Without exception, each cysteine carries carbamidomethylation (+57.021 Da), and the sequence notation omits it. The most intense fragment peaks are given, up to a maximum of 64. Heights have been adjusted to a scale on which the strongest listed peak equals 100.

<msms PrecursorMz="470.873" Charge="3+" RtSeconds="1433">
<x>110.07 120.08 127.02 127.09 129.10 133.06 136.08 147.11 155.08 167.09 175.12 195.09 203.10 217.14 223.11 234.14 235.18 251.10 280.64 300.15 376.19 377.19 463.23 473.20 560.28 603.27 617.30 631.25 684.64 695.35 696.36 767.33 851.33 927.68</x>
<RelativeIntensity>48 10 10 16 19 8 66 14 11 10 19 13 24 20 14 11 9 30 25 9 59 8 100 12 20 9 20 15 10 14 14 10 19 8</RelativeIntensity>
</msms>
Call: DYGHTGYGPSGGSR
Confidence in the match: good, 90%
Competing matches: none
Chemical formula: C59H83N19O22; Calculated monoisotopic mass: 1409.5960 Da; Explained intensity: 70%; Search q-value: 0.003; From protein: Filaggrin-2 (FLG2, Q5D862); Protein positions: 2355-2368; Species: Homo sapiens; Measured neutral mass: 1409.597 Da
Marked peaks:
110.07 → immonium H
127.09 → internal-GP-CO
136.08 → immonium Y
155.08 → internal-GP
167.09 → internal-GH-CO
175.12 → y(1)
195.09 → internal-GH
223.11 → y(5)-H2O²⁺
251.10 → a(2)
280.64 → y(6)²⁺
300.15 → y(7)-H2O²⁺
376.19 → y(4)
463.23 → y(5)
560.28 → y(6)
617.30 → y(7)
631.25 → b(6)
851.33 → b(8)

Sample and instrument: This sample is of Homo sapiens origin. The sample: material: laser-microdissected kidney biopsy tissue (FFPE); clinical group: idiopathic nephrotic syndrome. Digestion: trypsin. The mass spectrometer used was Orbitrap Exploris 480, with HCD as the fragmentation method.